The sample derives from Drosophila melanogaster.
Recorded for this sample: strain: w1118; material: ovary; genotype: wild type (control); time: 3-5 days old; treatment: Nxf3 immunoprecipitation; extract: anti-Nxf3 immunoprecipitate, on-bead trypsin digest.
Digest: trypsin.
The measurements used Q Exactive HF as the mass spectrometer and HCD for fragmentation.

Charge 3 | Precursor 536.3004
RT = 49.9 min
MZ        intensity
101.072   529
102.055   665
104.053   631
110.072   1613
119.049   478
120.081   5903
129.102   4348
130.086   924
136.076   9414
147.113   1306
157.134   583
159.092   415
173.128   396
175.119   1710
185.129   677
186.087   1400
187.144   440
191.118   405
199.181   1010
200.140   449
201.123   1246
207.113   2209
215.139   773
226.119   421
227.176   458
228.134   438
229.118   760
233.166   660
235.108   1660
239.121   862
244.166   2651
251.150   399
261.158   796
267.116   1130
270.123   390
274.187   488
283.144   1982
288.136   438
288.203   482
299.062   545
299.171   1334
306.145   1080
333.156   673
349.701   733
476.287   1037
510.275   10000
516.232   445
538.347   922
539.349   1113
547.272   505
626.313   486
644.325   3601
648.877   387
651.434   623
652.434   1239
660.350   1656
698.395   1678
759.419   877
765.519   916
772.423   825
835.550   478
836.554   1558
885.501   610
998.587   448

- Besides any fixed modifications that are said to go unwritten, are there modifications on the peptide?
  No modifications to list.

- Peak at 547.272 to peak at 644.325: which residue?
  With a residue mass of 97.053, proline (P) matches the gap of 97.053.

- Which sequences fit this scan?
  YFANLLIKPPDSTK
Confidence in the match: 99%

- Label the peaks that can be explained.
  imm(Y) at 136.076, imm(F) at 120.081, y1-H2O at 129.102, y6 at 644.325, a2 at 283.144, internal ANL at 299.171, y1 at 147.113, y1-NH3 at 130.086, y7 at 772.423, internal FAN at 333.156, y8 at 885.501, y5 at 547.272, y6-H2O at 626.313, y9 at 998.587, y12++ at 648.877

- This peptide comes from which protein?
  LD25668p (east-RB, D0Z755), residues 1512 to 1525 (not unique: other genes encoding it, 1).

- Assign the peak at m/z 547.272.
  The peak at m/z 547.272 is y5: the last 5 residues (PDSTK), charge 1+.

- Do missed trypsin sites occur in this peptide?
  It has none.

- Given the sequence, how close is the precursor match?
  With a calculated m/z of 536.2995, the error comes to +1.7 ppm.